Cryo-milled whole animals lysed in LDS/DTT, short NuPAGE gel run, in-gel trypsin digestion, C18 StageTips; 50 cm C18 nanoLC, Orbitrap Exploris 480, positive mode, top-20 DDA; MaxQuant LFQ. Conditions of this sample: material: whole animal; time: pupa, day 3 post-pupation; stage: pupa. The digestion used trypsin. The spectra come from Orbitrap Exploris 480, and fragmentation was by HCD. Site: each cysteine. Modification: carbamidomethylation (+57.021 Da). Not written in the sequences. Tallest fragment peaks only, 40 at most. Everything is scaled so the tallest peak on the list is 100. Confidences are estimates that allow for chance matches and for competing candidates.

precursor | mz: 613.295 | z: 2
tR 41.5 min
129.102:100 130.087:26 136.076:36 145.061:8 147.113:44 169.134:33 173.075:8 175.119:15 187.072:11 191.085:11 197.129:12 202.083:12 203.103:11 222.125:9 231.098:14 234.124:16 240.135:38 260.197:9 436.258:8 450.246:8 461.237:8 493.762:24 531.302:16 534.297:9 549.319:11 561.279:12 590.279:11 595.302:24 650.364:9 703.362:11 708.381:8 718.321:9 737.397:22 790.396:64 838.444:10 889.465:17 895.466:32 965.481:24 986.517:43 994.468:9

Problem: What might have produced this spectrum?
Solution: SGGEGTSTVQFR (99%)

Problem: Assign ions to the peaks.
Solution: 145.061 [b2]; 175.119 [y1]; 202.083 [b3]; 450.246 [y3]; 531.302 [y4-H2O]; 549.319 [y4]; 650.364 [y5]; 737.397 [y6]; 838.444 [y7]; 895.466 [y8]